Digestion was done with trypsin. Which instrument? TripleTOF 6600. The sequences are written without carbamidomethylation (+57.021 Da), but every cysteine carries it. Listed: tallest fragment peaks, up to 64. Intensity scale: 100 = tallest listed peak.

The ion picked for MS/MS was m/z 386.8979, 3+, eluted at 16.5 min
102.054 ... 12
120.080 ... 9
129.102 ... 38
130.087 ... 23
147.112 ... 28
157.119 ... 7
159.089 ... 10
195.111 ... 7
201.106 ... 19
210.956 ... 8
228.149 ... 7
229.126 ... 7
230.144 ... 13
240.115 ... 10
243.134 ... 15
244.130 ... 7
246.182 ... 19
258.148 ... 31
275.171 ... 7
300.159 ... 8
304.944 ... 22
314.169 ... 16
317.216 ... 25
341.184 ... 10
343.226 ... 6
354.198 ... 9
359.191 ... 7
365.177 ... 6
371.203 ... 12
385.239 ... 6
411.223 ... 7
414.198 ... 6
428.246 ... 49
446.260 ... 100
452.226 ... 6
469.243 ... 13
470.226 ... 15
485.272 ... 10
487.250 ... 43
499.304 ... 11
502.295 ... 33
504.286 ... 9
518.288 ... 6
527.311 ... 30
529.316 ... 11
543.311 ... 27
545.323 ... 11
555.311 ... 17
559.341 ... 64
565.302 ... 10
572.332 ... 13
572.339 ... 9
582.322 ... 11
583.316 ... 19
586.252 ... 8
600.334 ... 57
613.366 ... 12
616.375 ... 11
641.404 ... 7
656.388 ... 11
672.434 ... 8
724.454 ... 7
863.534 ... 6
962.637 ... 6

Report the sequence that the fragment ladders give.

The precursor's neutral mass is 1157.672 Da, given m/z 386.8979 and charge 3+.

Stepping through the y ions from the C-terminus, beginning from water plus a proton (19.018):
y1 147.112: +128.094 = K
y2 246.182: +99.070 = V
y3 317.216: +71.034 = A
y4 446.260: +129.044 = E
y5 559.341: +113.081 = L/I
y6 672.434: +113.093 = L/I
Last y ion to whole peptide (MH+): 486.25 = a gap of unknown composition

From a start of one proton (1.007), the b ions read from the N-terminal end:
b ion 359.191: +358.184 = a gap of unknown composition
b ion 487.250: +128.059 = Q
b ion 600.334: +113.084 = L/I

Combined: <gap 358.184>QLLEAVK. These steps give only the mass of each gap. Any L could be I.

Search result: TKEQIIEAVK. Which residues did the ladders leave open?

358.184 = TKE (calculated 358.185)
The whole peptide comes to 1157.666 Da, against 1157.672 measured.

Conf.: 99%
Annotated peaks: 446.26 y(4), 559.34 y(5), 600.33 b(5), 428.25 y(4)-18, 487.25 b(4), 129.10 y(1)-18, 147.11 y(1), 317.22 y(3), 130.09 y(1)-17, 246.18 y(2), 583.32 b(5)-17, 314.17 int. IEA, 470.23 b(4)-17, 243.13 int. IE, 469.24 b(4)-18, 102.05 immonium E, 529.32 y(9)^2+, 582.32 b(5)-18, 341.18 b(3)-18, 572.34 a(5), 672.43 y(6), 244.13 b(4)^2+, 359.19 b(3)